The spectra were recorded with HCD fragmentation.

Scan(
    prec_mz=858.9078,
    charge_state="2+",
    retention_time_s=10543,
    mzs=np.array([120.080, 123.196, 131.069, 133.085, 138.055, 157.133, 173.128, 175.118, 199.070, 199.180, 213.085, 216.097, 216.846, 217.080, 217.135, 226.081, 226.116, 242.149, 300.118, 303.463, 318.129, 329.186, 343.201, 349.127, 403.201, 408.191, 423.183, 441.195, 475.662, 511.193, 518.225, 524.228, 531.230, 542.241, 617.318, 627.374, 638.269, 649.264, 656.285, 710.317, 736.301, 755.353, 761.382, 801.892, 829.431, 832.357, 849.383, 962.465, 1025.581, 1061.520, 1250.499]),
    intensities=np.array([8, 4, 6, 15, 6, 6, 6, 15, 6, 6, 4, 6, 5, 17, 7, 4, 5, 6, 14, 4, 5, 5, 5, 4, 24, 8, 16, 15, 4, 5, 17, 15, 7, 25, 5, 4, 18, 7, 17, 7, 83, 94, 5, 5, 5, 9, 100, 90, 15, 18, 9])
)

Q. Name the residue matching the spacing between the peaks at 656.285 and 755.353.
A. The gap amounts to 99.068; the matching residue is valine (V) at residue mass 99.068.

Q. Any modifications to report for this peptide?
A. Yes. Present: cyclisation to pyroglutamate on the N-terminus.

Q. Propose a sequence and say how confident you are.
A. [-17.0265]-QISETNVILSMDNNR
ID confidence: almost certain
Could also be: none

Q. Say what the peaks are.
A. 175.118 y1, 199.070 SE-H2O internal, 216.097 TN internal, 217.080 SE internal, 300.118 SET-H2O internal, 318.129 SET internal, 403.201 y3, 423.183 b4-H2O, 441.195 b4, 518.225 y4, 524.228 b5-H2O, 542.241 b5, 638.269 b6-H2O, 649.264 y5, 656.285 b6, 736.301 y6, 755.353 b7, 832.357 y7-NH3, 849.383 y7, 962.465 y8, 1061.520 y9